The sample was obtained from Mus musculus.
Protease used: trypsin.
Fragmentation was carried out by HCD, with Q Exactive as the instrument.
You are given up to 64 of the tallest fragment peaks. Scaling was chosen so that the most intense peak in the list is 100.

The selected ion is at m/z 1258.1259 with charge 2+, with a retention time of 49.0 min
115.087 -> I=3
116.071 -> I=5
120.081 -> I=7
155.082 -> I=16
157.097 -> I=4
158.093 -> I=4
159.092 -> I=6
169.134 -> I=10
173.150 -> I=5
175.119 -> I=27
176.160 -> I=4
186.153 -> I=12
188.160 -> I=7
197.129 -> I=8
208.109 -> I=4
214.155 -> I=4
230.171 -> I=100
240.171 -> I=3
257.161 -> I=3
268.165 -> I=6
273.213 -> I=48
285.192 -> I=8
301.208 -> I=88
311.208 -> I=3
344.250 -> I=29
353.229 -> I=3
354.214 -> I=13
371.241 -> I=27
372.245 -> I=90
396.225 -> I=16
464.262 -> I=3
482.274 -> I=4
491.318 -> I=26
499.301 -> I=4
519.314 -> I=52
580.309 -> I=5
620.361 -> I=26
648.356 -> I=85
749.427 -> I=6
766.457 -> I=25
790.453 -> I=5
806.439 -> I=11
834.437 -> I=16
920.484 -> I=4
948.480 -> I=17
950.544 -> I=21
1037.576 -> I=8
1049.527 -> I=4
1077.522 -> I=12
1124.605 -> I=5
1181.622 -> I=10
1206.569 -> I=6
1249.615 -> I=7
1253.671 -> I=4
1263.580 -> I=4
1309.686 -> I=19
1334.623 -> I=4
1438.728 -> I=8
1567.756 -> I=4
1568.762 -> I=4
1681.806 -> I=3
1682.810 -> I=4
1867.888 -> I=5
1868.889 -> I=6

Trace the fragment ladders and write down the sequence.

The precursor ion at m/z 1258.1259 carries charge 2+, so its neutral mass is 2514.237 Da.

Start at 19.018 (water plus a proton) and follow the y series from the C-terminus:
y1 175.119: +156.101 = R
y3 371.241: +196.122 = a gap consistent with P + V
y4 499.301: +128.060 = Q
y(n) 766.457: +267.156 = unidentified residues
y(n) 950.544: +184.087 = a gap consistent with P + S
y(n) 1037.576: +87.032 = S
y(n) 1124.605: +87.029 = S
y(n) 1181.622: +57.017 = G
y(n) 1309.686: +128.064 = a gap consistent with Q, or A + G
y(n) 1438.728: +129.042 = E
y(n) 1681.806: +243.078 = a gap consistent with D + Q, or E + N
y(n) 1867.888: +186.082 = W
What is left from the last y ion to MH+: 647.36 = unidentified residues

b ions read from the N-terminal end; the starting point is a proton (1.007):
b1 301.208: +300.201 = A with the terminal +229.16
b2 372.245: +71.037 = A
b3 519.314: +147.069 = F
b4 648.356: +129.042 = E
b5 834.437: +186.081 = W
b6 948.480: +114.043 = N
b7 1077.522: +129.042 = E
b8 1206.569: +129.047 = E
b9 1263.580: +57.011 = G
b10 1334.623: +71.043 = A

From these steps alone: [+229.1629]-AAFEWNEEGAGSS{184.087}{267.156}Q{196.122}R.

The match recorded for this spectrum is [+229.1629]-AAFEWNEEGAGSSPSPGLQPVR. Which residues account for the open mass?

184.087 Da is PS, whose residues add up to 184.085.
267.156 Da is PGL, whose residues add up to 267.158.
196.122 Da is PV, whose residues add up to 196.121.
The whole peptide comes to 2514.234 Da, against 2514.237 measured.

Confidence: high, 99%
Marked peaks:
230.171,whole tag
372.245,b2
301.208,b1
648.356,b4
519.314,b3
273.213,a1
344.250,a2
175.119,y1
371.241,y3
491.318,a3
620.361,a4
766.457,y7
950.544,y9
1309.686,y14
948.480,b6
834.437,b5
155.082,int PG
396.225,int PGLQ
354.214,y3-NH3
1077.522,b7
806.439,a5
1181.622,y12
169.134,int PV-CO
1438.728,y15
1037.576,y10
197.129,int PV
1249.615,precursor-NH3++
120.081,imm. F
159.092,imm. W
1206.569,b8
749.427,y7-NH3
1868.889,y18 13C
268.165,int PGL
580.309,int PSPGLQ
1124.605,y11
1867.888,y18
158.093,y1-NH3
1682.810,y17 13C
1263.580,b9
1049.527,a7
1334.623,b10
499.301,y4
482.274,y4-NH3
920.484,a6
257.161,y2-NH3
1681.806,y17
353.229,y3-H2O